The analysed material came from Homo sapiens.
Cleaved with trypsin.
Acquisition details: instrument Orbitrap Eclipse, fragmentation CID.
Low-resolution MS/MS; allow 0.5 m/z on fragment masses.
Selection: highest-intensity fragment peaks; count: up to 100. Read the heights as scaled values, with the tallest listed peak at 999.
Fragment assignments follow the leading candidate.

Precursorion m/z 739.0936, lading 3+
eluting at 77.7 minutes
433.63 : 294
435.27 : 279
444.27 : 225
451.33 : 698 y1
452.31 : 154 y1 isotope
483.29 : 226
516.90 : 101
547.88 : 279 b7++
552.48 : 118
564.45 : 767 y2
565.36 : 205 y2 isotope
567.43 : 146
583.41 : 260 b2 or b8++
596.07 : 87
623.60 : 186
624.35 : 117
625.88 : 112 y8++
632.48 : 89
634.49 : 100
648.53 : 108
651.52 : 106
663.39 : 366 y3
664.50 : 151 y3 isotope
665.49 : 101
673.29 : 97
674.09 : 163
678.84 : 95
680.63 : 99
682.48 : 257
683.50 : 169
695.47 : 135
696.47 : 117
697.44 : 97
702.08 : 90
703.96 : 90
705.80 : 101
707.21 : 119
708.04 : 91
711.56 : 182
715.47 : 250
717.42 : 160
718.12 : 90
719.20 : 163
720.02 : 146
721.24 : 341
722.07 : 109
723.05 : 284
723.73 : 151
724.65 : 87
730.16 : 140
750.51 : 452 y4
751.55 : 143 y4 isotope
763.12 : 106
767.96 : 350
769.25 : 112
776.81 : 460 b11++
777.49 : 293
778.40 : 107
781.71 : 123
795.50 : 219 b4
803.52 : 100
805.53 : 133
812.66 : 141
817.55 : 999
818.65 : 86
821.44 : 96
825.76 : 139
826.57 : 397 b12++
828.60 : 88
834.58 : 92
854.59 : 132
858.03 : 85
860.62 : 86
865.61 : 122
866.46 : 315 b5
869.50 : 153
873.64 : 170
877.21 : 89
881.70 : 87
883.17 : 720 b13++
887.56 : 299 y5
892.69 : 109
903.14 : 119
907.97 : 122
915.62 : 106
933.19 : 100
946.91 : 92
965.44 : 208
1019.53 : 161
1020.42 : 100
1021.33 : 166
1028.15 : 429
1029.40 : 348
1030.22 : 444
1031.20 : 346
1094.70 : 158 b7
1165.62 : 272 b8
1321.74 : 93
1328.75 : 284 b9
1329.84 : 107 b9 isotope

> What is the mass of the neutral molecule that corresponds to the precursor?
Subtract 1.00728 from the m/z and multiply the result by 3: 2214.259 Da.

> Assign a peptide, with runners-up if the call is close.
[+304.2071]-DYVLAVEAYHSVIK[+304.2071] 99%